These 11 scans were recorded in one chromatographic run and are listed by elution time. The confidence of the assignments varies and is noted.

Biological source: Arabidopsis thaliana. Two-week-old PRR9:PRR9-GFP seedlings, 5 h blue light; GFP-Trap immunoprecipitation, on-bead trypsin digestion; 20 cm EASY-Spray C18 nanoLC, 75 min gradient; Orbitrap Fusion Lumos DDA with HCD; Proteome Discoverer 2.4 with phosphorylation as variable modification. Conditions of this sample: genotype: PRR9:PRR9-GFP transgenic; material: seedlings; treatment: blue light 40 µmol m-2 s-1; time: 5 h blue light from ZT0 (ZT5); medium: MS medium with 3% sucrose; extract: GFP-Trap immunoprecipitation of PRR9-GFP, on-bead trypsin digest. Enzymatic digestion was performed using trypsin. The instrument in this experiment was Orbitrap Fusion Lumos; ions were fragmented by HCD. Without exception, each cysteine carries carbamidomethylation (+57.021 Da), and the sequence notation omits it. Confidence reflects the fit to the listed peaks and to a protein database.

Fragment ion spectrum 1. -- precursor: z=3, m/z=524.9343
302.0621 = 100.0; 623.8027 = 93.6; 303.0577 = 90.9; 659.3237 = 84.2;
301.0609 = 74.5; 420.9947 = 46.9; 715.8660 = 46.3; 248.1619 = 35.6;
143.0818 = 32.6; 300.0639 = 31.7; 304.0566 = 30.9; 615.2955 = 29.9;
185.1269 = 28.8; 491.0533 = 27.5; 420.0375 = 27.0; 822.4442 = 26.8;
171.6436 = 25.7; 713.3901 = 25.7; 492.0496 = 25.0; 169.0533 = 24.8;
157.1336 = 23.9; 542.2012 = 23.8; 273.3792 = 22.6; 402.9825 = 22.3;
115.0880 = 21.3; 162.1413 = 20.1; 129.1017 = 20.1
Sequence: AALASSETEHKAETK (prob. 90%)
Precursor mass error: +1.2 ppm | Bonds covered: 5 of 14 | Order not fixed by the main ion series: S5-E9, H10-E13, T14-K15
Peaks accounted for: 248.1619 is y2 | 713.3901 is y6 | 623.8027 is y11++ | 659.3237 is y12++ | 715.8660 is y13++ | 143.0818 is b2 | 129.1017 is y1-H2O | 615.2955 is y11-NH3++ | 115.0880 is a2

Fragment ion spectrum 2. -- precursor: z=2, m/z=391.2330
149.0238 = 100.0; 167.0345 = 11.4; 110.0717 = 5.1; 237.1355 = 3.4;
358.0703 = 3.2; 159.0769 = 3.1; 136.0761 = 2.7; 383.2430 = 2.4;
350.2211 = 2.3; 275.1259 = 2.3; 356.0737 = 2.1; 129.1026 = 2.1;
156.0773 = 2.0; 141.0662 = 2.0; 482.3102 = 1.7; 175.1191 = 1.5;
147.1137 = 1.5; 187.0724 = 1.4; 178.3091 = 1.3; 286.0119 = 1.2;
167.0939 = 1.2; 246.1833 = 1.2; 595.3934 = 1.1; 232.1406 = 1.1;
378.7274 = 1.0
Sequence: [Acetyl]-GSLVHVK (prob. 90%)
Precursor mass error: +2.6 ppm | Bonds covered: 5 of 6 | Source protein: (thale cress) hypothetical protein (At2g40230, A0A178VQ44) | Protein positions: 2-8 | Order not fixed by the main ion series: G1-S2
Peaks accounted for: 147.1137 is y1 | 246.1833 is y2 | 383.2430 is y3 | 482.3102 is y4 | 595.3934 is y5 | 187.0724 is b2 | 129.1026 is y1-H2O | 159.0769 is a2 | 110.0717 is immonium H

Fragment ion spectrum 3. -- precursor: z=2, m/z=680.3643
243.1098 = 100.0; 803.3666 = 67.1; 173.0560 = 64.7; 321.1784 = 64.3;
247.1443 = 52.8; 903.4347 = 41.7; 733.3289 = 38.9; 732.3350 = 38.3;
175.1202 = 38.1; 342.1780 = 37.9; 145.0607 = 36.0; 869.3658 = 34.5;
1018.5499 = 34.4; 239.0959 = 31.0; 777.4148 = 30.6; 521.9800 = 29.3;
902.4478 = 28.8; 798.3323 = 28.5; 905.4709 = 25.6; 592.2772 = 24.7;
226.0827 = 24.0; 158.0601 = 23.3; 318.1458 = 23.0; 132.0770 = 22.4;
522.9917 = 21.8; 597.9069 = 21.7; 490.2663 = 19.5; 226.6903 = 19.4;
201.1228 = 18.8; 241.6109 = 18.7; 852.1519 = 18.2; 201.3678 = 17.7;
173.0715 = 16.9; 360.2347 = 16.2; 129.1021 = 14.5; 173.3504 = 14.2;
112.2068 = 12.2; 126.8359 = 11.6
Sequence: NQVLQSTVTNQK (prob. 90%)
Precursor mass error: -1.0 ppm | Bonds covered: 5 of 11 | Order not fixed by the main ion series: N1-Q2, S6-V8, T9-K12
Peaks accounted for: 490.2663 is y4 | 777.4148 is y7 | 905.4709 is y8 | 1018.5499 is y9 | 243.1098 is b2 | 342.1780 is b3 | 129.1021 is y1-H2O | 226.0827 is b2-NH3

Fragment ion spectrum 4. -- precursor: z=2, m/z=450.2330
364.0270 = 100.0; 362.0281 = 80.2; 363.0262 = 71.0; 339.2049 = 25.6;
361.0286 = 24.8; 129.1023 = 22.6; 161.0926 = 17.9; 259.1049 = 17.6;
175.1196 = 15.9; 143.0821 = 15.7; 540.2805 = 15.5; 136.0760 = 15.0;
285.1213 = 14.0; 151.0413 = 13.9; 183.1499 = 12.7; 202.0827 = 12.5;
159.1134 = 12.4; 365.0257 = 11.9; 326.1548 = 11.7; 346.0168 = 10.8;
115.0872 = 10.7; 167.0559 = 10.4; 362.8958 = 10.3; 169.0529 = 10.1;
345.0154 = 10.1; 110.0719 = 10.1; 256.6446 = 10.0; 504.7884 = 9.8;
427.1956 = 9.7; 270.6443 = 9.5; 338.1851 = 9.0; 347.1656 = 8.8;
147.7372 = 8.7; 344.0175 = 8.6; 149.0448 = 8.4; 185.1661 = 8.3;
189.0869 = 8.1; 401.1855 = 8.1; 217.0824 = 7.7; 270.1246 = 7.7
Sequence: SNGAPIQAAA (prob. 90%)
Precursor mass error: +0.7 ppm | Bonds covered: 5 of 9 | Order not fixed by the main ion series: S1-N2, A4-P5, Q7-A8
Peaks accounted for: 161.0926 is y2 | 202.0827 is b2 | 259.1049 is b3 | 427.1956 is b5 | 540.2805 is b6 | 143.0821 is y2-H2O

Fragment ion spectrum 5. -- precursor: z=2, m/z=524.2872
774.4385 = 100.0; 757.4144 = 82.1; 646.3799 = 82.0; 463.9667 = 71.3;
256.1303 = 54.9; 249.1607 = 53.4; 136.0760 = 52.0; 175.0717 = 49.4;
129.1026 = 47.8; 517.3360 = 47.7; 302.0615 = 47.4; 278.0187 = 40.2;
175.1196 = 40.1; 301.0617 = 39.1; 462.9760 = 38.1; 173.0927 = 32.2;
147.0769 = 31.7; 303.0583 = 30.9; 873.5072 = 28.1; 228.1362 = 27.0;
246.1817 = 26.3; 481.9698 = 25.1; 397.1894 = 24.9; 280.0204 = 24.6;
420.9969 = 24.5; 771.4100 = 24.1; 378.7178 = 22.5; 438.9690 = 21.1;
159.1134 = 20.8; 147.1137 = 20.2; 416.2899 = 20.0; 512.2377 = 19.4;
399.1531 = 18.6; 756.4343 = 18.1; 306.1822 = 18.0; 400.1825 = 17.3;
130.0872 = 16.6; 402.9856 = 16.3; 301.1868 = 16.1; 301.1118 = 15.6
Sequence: SSVQETGLVK (prob. 99%)
Precursor mass error: -0.9 ppm | Bonds covered: 7 of 9 | Order not fixed by the main ion series: G7-L8
Peaks accounted for: 147.1137 is y1 | 246.1817 is y2 | 416.2899 is y4 | 517.3360 is y5 | 646.3799 is y6 | 774.4385 is y7 | 873.5072 is y8 | 175.0717 is b2 | 129.1026 is y1-H2O | 130.0872 is y1-NH3 | 756.4343 is y7-H2O | 757.4144 is y7-NH3 | 378.7178 is y7-H2O++ | 256.1303 is b3-H2O | 147.0769 is a2 | 228.1362 is int(VQ)

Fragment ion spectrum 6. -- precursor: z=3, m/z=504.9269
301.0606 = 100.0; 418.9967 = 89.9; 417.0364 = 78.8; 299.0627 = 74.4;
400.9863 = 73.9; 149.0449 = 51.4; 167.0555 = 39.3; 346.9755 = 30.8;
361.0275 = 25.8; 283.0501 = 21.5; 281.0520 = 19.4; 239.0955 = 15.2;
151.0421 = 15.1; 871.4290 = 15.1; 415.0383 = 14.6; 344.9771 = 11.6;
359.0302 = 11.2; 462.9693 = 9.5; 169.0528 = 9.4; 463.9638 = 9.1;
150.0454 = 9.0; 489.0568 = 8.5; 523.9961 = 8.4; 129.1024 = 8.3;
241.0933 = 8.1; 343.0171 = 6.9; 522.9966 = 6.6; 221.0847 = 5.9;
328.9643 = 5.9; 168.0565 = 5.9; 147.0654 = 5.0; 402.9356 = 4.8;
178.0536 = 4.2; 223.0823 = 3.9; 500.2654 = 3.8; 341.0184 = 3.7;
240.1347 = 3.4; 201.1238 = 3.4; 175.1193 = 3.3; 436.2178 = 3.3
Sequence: DGIVEKPEEAAAQR (prob. 60%)
Peaks accounted for: 175.1193 is y1 | 871.4290 is y8 | 436.2178 is y8++ | 500.2654 is y9++

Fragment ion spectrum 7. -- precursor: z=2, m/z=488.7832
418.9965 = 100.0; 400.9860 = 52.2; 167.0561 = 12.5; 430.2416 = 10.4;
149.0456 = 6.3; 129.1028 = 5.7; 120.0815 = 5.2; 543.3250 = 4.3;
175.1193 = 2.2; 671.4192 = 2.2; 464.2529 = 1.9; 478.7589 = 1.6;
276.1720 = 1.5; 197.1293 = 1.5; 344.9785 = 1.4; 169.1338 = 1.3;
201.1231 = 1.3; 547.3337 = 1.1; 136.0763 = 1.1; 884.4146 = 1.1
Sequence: ASFKIPSAR (prob. 90%)
Precursor mass error: +1.7 ppm | Bonds covered: 4 of 8 | Order not fixed by the main ion series: A1-F3, P6-A8
Peaks accounted for: 175.1193 is y1 | 430.2416 is y4 | 543.3250 is y5 | 671.4192 is y6 | 120.0815 is immonium F

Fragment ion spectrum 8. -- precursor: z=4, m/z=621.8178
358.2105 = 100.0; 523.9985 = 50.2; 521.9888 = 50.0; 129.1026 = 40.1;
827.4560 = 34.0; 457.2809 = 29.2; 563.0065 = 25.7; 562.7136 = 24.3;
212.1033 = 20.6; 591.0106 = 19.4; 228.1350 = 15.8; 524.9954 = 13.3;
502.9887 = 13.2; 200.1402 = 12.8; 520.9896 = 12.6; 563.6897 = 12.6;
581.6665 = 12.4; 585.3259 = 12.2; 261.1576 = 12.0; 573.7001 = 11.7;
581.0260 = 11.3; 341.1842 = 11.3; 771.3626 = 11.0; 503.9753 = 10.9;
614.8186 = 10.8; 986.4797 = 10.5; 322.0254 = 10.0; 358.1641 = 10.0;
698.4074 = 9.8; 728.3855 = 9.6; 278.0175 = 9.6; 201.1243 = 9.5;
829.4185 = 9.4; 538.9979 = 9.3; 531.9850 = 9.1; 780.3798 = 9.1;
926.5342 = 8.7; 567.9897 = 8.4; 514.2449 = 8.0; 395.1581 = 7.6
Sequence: VKVEEIEVNTDNKEEDGVVPNK (prob. 90%)
Precursor mass error: +1.2 ppm | Bonds covered: 10 of 21 | Order not fixed by the main ion series: V1-E5, N9-D11, N12-K13, D16-V18, N21-K22
Peaks accounted for: 261.1576 is y2 | 358.2105 is y3 | 457.2809 is y4 | 728.3855 is y7 | 986.4797 is y9 | 614.8186 is y11++ | 829.4185 is y15++ | 585.3259 is b5 | 698.4074 is b6 | 827.4560 is b7 | 926.5342 is b8 | 129.1026 is y1-H2O | 341.1842 is y3-NH3 | 771.3626 is y14-NH3++ | 358.1641 is int(VEE)

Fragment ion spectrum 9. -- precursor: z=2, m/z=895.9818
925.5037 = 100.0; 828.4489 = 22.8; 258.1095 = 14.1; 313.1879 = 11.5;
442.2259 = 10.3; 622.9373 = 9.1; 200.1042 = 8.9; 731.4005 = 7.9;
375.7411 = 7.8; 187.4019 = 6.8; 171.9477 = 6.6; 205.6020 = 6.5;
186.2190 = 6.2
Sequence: LAQEVEPVPPPSLSAEK (prob. 90%)
Precursor mass error: +1.6 ppm | Bonds covered: 5 of 16 | Order not fixed by the main ion series: L1-Q3, V5-V8, P11-K17
Peaks accounted for: 731.4005 is y7 | 828.4489 is y8 | 925.5037 is y9 | 313.1879 is b3 | 442.2259 is b4 | 200.1042 is int(AQ) | 258.1095 is int(QE)

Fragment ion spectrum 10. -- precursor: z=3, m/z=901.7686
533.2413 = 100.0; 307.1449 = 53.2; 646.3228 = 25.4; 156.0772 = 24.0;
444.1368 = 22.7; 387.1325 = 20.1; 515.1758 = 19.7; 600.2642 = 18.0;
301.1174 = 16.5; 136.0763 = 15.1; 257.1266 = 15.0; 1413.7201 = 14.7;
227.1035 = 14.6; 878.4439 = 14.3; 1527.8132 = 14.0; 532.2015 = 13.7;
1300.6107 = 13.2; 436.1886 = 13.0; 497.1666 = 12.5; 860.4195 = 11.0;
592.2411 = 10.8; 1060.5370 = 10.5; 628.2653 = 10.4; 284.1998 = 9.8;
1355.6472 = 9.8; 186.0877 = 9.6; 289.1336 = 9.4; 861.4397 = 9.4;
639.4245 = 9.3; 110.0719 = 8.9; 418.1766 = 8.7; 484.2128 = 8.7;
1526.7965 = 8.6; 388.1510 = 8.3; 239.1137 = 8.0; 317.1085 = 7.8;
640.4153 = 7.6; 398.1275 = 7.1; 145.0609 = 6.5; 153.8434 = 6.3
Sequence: GSSDNALIGLYQEGTHTVVDIPECK (prob. 90%)
Precursor mass error: -0.7 ppm | Bonds covered: 9 of 24 | Order not fixed by the main ion series: G1-S2, S3-A6, L7-E13, G14-H16, T17-V18, V19-D20, C24-K25
Peaks accounted for: 307.1449 is y2 | 436.1886 is y3 | 533.2413 is y4 | 646.3228 is y5 | 860.4195 is y7 | 1060.5370 is y9 | 1355.6472 is y12 | 145.0609 is b2 | 532.2015 is b6 | 289.1336 is y2-H2O | 418.1766 is y3-H2O | 444.1368 is b5-NH3 | 515.1758 is b6-NH3 | 628.2653 is b7-NH3 | 186.0877 is int(NA) | 227.1035 is int(PE) | 239.1137 is int(TH) | 284.1998 is int(LIG) | 301.1174 is int(DNA) | 317.1085 is int(SDN) | 387.1325 is int(PEC) | 110.0719 is immonium H | 136.0763 is immonium Y

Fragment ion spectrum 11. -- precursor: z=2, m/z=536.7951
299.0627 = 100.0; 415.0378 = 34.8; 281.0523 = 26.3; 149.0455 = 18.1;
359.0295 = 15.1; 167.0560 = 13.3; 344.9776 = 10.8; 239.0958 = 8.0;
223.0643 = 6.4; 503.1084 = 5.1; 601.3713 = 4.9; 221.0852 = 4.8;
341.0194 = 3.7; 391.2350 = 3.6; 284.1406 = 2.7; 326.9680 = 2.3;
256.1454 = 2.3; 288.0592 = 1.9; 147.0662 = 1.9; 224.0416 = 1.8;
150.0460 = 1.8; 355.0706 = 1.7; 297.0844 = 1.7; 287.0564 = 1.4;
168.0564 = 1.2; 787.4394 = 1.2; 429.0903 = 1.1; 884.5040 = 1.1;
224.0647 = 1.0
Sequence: STPWPLPFK (prob. 90%)
Precursor mass error: +0.3 ppm | Bonds covered: 4 of 8 | Order not fixed by the main ion series: S1-T2, P5-L6, P7-K9
Peaks accounted for: 391.2350 is y3 | 601.3713 is y5 | 787.4394 is y6 | 884.5040 is y7